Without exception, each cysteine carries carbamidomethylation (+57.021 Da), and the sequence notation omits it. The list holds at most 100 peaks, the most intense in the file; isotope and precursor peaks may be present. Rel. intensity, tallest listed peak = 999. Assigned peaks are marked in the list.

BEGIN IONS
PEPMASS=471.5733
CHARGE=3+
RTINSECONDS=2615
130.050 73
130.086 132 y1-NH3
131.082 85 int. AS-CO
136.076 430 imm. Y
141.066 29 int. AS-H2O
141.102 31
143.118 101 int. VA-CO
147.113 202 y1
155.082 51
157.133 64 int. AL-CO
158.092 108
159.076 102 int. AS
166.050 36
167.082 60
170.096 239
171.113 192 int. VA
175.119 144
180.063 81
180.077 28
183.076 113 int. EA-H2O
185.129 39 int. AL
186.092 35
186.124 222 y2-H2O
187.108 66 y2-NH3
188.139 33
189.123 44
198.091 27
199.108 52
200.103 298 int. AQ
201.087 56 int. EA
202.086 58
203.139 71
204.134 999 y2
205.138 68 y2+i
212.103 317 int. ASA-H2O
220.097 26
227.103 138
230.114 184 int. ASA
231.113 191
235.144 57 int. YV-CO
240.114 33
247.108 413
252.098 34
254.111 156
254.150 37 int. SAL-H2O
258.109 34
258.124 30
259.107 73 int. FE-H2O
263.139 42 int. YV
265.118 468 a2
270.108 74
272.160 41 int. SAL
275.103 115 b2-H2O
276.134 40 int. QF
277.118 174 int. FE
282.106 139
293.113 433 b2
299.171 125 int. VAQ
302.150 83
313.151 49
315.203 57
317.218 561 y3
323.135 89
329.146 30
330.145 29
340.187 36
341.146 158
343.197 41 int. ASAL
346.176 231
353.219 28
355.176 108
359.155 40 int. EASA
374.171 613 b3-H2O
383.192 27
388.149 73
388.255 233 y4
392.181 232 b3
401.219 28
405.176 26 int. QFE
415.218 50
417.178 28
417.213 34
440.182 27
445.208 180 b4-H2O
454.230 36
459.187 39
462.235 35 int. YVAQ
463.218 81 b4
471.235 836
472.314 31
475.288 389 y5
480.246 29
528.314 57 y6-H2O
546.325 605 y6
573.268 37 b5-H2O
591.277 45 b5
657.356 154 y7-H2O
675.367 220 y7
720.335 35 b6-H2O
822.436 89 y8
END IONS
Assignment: EYVAQFEASALGK (0.99)
Mods: none | Formula: C64H97N15O21 | Calculated mass: 1411.6983 Da | Precursor error: -0.2 ppm | Bonds covered: 11 of 12 | Protein: Apolipoprotein A-I (APOA1, A0A9L0RR06) | Position in protein: 51-63 | Protein's organism: Equus caballus | Stretches of unproven order: E1-Y2

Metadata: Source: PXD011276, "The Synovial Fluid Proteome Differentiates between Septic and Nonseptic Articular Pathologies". Sample origin: Equus caballus. Recorded for this sample: material: synovial fluid; health: osteochondrosis; extract: ProteoMiner low-abundance protein enrichment, on-bead tryptic digest. Protease for the digest: trypsin. Analysis was carried out on Q Exactive.